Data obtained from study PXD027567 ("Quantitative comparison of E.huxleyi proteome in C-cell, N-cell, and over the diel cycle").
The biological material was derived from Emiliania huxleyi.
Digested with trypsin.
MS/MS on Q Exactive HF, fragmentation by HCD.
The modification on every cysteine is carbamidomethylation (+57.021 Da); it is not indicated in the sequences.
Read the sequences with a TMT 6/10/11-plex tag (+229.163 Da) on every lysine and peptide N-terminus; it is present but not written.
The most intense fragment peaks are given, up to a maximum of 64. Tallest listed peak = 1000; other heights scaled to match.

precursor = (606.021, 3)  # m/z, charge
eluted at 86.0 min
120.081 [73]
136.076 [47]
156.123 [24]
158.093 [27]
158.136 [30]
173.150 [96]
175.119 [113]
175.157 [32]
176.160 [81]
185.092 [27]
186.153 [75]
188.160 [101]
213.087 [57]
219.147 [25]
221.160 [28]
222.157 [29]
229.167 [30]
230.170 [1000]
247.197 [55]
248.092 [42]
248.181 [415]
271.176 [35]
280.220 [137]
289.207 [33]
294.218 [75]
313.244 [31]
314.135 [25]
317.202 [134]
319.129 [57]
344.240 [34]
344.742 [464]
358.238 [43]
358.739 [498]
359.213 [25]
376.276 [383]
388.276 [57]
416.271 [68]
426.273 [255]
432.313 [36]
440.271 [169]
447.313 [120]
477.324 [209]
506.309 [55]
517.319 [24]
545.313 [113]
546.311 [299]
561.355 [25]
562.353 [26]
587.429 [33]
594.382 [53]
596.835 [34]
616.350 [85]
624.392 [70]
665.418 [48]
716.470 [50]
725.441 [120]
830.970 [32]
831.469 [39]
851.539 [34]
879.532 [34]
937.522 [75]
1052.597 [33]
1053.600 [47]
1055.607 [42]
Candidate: KEYPDTFTK, 99%
Elemental formula: C76[13C]12H137N14[15N]3O23 | Bond coverage: 7 of 8 | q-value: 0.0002 | Order not fixed by the main ion series: P4-D5
Fragment assignments: 376.276 [y1 +K]; 477.324 [y2 +T]; 624.392 [y3 +F]; 725.441 [y4 +T]; 937.522 [y6 +PD]; 587.429 [b1 +K]; 294.218 [b1++]; 716.470 [b2 +E]; 358.739 [b2++]; 879.532 [b3 +Y]; 440.271 [b3++]; 546.311 [b5++ +PD]; 596.835 [b6++ +T]; 851.539 [a3]; 314.135 [int. PDT]; 120.081 [F immonium]; 136.076 [Y immonium]; 230.170 [tag ion]
Probably co-isolated: SVEAFAK/2 at m/z 605.37, with 416.271 [b2]; 447.313 [y2]; 545.313 [b3]; 594.382 [y3]; 616.350 [b4]; 665.418 [y4]